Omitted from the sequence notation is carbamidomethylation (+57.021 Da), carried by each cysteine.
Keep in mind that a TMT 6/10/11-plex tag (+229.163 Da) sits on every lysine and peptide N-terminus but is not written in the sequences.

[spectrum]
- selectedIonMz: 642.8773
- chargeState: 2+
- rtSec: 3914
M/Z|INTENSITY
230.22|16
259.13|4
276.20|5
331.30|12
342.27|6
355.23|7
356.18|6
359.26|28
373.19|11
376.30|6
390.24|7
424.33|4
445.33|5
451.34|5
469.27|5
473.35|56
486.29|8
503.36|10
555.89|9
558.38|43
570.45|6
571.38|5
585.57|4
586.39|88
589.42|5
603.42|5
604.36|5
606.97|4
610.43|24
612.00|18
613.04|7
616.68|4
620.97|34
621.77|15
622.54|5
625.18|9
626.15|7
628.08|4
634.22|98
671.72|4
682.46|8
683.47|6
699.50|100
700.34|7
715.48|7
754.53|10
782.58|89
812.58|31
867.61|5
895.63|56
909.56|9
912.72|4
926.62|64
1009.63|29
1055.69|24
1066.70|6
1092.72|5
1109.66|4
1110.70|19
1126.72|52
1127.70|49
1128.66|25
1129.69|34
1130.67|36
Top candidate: ENLPVLNTR (almost certain, 99%)
Elemental formula: C53[13C]4H98N15[15N]O17
Error: +0.0 ppm
Explained intensity: 63%
Backbone bonds with an ion: 8 of 8
Protein match: Diacylglycerol kinase eta (DGKH, Q86XP1)
Residues: 710-718
Taxon: Homo sapiens
Measured neutral mass: 1283.740 Da
What each peak is:
mz,ion
699.50,y6
634.22,prec-H2O^2
782.58,b5
586.39,b3
926.62,y8
473.35,b2
895.63,b6
558.38,a3
812.58,y7
1009.63,b7
359.26,b1
1110.70,b8
331.30,a1
373.19,y3-NH3
503.36,y4
754.53,a5
909.56,y8-NH3
682.46,y6-NH3
486.29,y4-NH3
700.34,y6 13C
390.24,y3
683.47,b4
1092.72,b8-H2O
445.33,a2
276.20,y2
867.61,a6
259.13,y2-NH3

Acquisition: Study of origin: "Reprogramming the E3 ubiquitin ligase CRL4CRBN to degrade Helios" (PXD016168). Organism(s): Homo sapiens. Digested with trypsin. MS2 spectra: CID, acquired on Orbitrap Fusion Lumos. Fragment m/z values are accurate only to about 0.5.